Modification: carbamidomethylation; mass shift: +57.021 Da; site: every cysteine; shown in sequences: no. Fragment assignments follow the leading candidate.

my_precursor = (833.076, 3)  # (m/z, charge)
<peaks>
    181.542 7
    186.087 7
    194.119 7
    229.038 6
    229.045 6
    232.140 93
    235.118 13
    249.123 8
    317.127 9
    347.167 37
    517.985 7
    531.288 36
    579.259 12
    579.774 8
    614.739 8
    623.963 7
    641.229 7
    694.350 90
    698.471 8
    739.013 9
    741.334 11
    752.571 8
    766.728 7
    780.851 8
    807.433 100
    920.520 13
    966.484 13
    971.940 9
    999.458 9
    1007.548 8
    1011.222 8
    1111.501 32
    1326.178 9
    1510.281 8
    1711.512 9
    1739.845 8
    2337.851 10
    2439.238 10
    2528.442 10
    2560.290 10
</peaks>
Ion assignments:
  232.140 y2 +GR
  347.167 y3 +N(deam)
  531.288 y5 +AL
  694.350 y6 +Y
  807.433 y7 +I
  920.520 y8 +I
  1007.548 y9 +S
  186.087 b2 +NA
  579.259 b5 +M(ox)FV
  235.118 PH internal
Shortlist:
#1 NAM(ox)FVPHYTLN(deam)ANSIIYALN(deam)GR, 60%
#2 NAM(ox)FVPHYTLNAN(deam)SIIYALN(deam)GR, 25%
Source protein: Glycinin G2 (GY2, P04405)
Precursor neutral mass: 2496.206 Da

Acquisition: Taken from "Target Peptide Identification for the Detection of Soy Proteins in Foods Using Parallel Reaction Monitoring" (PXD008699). Species: Glycine max. The sample: material: seed (soy ingredient); extract: Tris-HCl urea DTT PVPP buffer, tryptic digest. Digestion protease: trypsin. MS2 spectra: HCD, acquired on Q Exactive.